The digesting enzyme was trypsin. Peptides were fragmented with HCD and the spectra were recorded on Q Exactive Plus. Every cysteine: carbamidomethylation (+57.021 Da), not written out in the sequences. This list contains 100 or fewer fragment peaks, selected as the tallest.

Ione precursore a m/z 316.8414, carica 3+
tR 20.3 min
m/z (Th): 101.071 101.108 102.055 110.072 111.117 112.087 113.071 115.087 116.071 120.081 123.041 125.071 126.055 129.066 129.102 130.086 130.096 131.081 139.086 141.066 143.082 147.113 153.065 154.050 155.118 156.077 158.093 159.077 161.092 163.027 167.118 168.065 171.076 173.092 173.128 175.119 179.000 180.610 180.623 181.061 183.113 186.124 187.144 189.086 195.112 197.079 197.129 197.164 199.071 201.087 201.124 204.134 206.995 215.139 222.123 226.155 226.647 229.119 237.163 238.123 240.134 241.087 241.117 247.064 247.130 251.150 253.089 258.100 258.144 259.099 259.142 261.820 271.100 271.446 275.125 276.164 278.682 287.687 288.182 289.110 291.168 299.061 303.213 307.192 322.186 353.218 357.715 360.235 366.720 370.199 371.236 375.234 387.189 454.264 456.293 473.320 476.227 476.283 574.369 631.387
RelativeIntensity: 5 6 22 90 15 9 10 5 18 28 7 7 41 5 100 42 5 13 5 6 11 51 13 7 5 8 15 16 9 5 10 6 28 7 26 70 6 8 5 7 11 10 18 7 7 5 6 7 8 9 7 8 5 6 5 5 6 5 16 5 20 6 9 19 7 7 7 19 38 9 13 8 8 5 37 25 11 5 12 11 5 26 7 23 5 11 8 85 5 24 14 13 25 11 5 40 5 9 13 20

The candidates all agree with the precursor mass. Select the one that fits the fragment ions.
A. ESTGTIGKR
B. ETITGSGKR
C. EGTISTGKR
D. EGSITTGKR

Candidate A.

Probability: 99%
Peak labels: 101.108 immonium K | 102.055 a1 | 112.087 immonium R-NH3 | 158.093 y1-NH3 | 175.119 y1 | 180.623 y3²⁺ | 189.086 a2 | 199.071 b2-H2O | 237.163 y4²⁺ | 278.682 y5-H2O²⁺ | 287.687 y5²⁺ | 303.213 y2 | 307.192 y6-H2O²⁺ | 357.715 y7-H2O²⁺ | 360.235 y3 | 366.720 y7²⁺ | 456.293 y4-NH3 | 473.320 y4 | 574.369 y5 | 631.387 y6